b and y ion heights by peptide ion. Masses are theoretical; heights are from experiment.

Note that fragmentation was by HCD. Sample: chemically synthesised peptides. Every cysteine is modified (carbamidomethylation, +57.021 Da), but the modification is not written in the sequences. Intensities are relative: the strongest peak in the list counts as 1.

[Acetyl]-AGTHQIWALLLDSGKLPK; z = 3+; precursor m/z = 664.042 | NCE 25
-----
147.11,0.040 (y1)
171.08,0.010 (b2)
244.17,0.280 (y2)
272.12,0.030 (b3)
315.20,0.340 (y6^2)
357.25,0.100 (y3)
372.72,0.090 (y7^2)
409.18,0.070 (b4)
418.71,0.100 (b7^2)
429.26,0.310 (y8^2)
454.22,0.400 (b8^2)
485.80,0.240 (y9^2)
510.77,0.500 (b9^2)
537.24,0.070 (b5)
542.34,0.180 (y10^2)
567.31,0.350 (b10^2)
577.86,0.040 (y11^2)
623.85,0.060 (b11^2)
629.40,0.230 (y6)
650.33,0.200 (b6)
670.90,0.060 (y12^2)
727.44,0.060 (y13^2)
744.43,1.000 (y7)
791.47,0.120 (y14^2)
836.40,0.120 (b7)
857.51,0.760 (y8)
860.00,0.100 (y15^2)
873.98,0.250 (b16^2)
907.44,0.660 (b8)
939.04,0.030 (y17^2)
970.59,0.260 (y9)
1020.53,0.700 (b9)
1083.68,0.060 (y10)
1133.61,0.230 (b10)
1154.71,0.030 (y11)
1246.69,0.020 (b11)
1361.72,0.060 (b12)
-----

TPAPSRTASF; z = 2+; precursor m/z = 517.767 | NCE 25
-----
166.09,0.100 (y1)
199.11,0.320 (b2)
253.12,0.100 (y2)
270.14,0.370 (b3)
383.20,0.190 (y7^2)
391.71,0.040 (b8^2)
418.72,0.300 (y8^2)
435.23,0.140 (b9^2)
467.24,0.630 (y9^2)
610.33,0.010 (b6)
668.34,0.060 (y6)
765.39,1.000 (y7)
782.42,0.090 (b8)
836.43,0.430 (y8)
869.45,0.060 (b9)
933.48,0.050 (y9)
-----

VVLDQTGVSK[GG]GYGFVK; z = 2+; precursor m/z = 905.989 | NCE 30
-----
147.11,0.270 (y1)
199.14,0.920 (b2)
246.18,0.200 (y2)
312.23,0.160 (b3)
393.25,0.110 (y3)
427.26,0.190 (b4)
450.27,0.350 (y4)
613.33,0.160 (y5)
656.36,0.120 (b6)
670.36,0.550 (y6)
713.38,0.100 (b7)
750.38,0.220 (y13^2)
806.92,0.340 (y14^2)
912.49,0.260 (y7)
999.53,1.000 (y8)
1098.59,0.160 (y9)
1155.62,0.910 (y10)
1256.66,0.680 (y11)
1384.72,0.200 (y12)
1499.75,0.320 (y13)
1612.83,0.170 (y14)
-----

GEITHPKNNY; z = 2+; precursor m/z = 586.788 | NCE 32
-----
182.08,0.080 (y1)
187.07,0.310 (b2)
296.12,0.070 (y2)
300.16,0.130 (b3)
386.69,0.070 (y6^2)
401.20,0.120 (b4)
410.17,0.060 (y3)
437.21,0.120 (y7^2)
493.76,0.110 (y8^2)
496.25,0.120 (b9^2)
538.26,0.360 (y4)
635.31,1.000 (y5)
763.41,0.040 (b7)
772.37,0.190 (y6)
873.42,0.210 (y7)
877.45,0.050 (b8)
986.51,0.080 (y8)
-----

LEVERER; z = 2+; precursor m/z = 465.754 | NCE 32
-----
175.12,0.900 (y1)
243.13,0.650 (b2)
295.16,0.020 (y4^2)
304.16,0.100 (y2)
342.20,0.030 (b3)
344.69,1.000 (y5^2)
378.70,0.040 (b6^2)
409.21,0.300 (y6^2)
460.26,0.090 (y3)
589.31,0.090 (y4)
627.35,0.100 (b5)
688.37,0.190 (y5)
756.39,0.470 (b6)
817.42,0.090 (y6)
-----

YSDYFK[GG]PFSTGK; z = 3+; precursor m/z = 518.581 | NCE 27
-----
147.11,0.010 (y1)
204.13,0.030 (y2)
251.10,0.100 (b2)
305.18,0.050 (y3)
318.67,0.240 (y6^2)
366.13,0.140 (b3)
392.21,0.110 (y4)
439.74,0.100 (y7^2)
459.70,0.030 (b6^2)
508.23,0.020 (b7^2)
513.27,0.080 (y8^2)
529.19,0.070 (b4)
539.28,0.100 (y5)
594.81,0.040 (y9^2)
636.34,1.000 (y6)
652.32,0.030 (y10^2)
676.26,0.100 (b5)
695.84,0.070 (y11^2)
878.47,0.050 (y7)
918.40,0.040 (b6)
1025.54,0.030 (y8)
-----

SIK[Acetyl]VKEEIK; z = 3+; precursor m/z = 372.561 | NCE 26
-----
147.11,0.230 (y1)
201.12,0.070 (b2)
260.20,0.190 (y2)
323.69,0.010 (y5^2)
371.23,0.070 (b3)
373.23,0.080 (y6^2)
389.24,0.030 (y3)
458.28,1.000 (y7^2)
514.82,0.150 (y8^2)
518.28,0.050 (y4)
646.38,0.140 (y5)
745.45,0.060 (y6)
-----

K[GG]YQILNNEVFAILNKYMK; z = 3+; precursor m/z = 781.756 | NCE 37
-----
136.07,0.510 (imm Y)
147.11,0.370 (y1)
278.15,0.370 (y2)
406.21,0.550 (b2)
441.22,0.540 (y3)
494.76,0.270 (b7^2)
534.27,0.700 (b3)
559.29,0.300 (b8^2)
569.31,0.300 (y4)
647.35,0.880 (b4)
683.35,0.600 (y5)
760.44,0.630 (b5)
796.44,0.920 (y6)
874.48,0.500 (b6)
909.52,0.640 (y7)
980.56,0.850 (y8)
988.52,0.200 (b7)
1117.56,0.300 (b8)
1127.63,1.000 (y9)
1216.63,0.170 (b9)
1226.70,0.350 (y10)
-----

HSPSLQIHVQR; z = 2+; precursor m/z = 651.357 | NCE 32
-----
175.12,0.040 (y1)
225.10,0.750 (b2)
303.18,0.030 (y2)
402.25,0.030 (y3)
447.27,0.020 (y7^2)
490.79,0.020 (y8^2)
522.27,0.020 (b5)
539.30,0.260 (y4)
582.83,0.130 (y10^2)
650.33,0.010 (b6)
652.39,0.060 (y5)
763.41,0.020 (b7)
780.45,0.070 (y6)
893.53,0.030 (y7)
980.56,0.060 (y8)
1077.62,1.000 (y9)
1164.65,0.150 (y10)
-----

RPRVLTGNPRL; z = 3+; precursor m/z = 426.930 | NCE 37
-----
132.10,0.100 (y1)
205.63,0.350 (b3^2)
254.16,0.210 (b2)
255.17,0.050 (b4^2)
385.26,0.290 (y3)
390.75,0.180 (b7^2)
447.77,1.000 (b8^2)
496.29,0.170 (b9^2)
499.30,0.100 (y4)
513.31,0.030 (y9^2)
556.32,0.510 (y5)
561.84,0.700 (y10^2)
657.37,0.710 (y6)
770.45,0.220 (y7)
780.48,0.040 (b7)
869.52,0.130 (y8)
-----

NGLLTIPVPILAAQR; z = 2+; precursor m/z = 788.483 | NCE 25
-----
172.07,0.020 (b2)
285.16,0.160 (b3)
398.24,0.070 (b4)
482.80,0.010 (y9^2)
499.29,0.060 (b5)
612.37,0.060 (b6)
768.47,0.050 (y7)
964.59,1.000 (y9)
1077.68,0.080 (y10)
1178.73,0.130 (y11)
1291.81,0.060 (y12)
-----

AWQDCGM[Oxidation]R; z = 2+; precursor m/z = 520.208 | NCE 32
-----
175.12,0.090 (y1)
258.12,0.690 (b2)
270.11,0.050 (y4^2)
322.15,0.030 (y2)
379.18,0.130 (y3)
386.18,0.040 (b3)
391.65,0.080 (y6^2)
484.69,0.100 (y7^2)
539.21,0.270 (y4)
654.23,0.620 (y5)
782.29,1.000 (y6)
968.37,0.010 (y7)
-----

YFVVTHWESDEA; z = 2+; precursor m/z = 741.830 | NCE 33
-----
219.10,0.060 (y2)
311.14,1.000 (b2)
334.12,0.020 (y3)
410.21,0.210 (b3)
421.16,0.030 (y4)
509.28,0.020 (b4)
610.32,0.160 (b5)
632.79,0.010 (b10^2)
736.28,0.060 (y6)
747.38,0.080 (b6)
873.34,0.120 (y7)
933.46,0.080 (b7)
974.39,0.110 (y8)
1062.50,0.100 (b8)
1073.45,0.120 (y9)
1149.54,0.030 (b9)
1172.52,0.200 (y10)
1264.56,0.120 (b10)
1319.59,0.030 (y11)
-----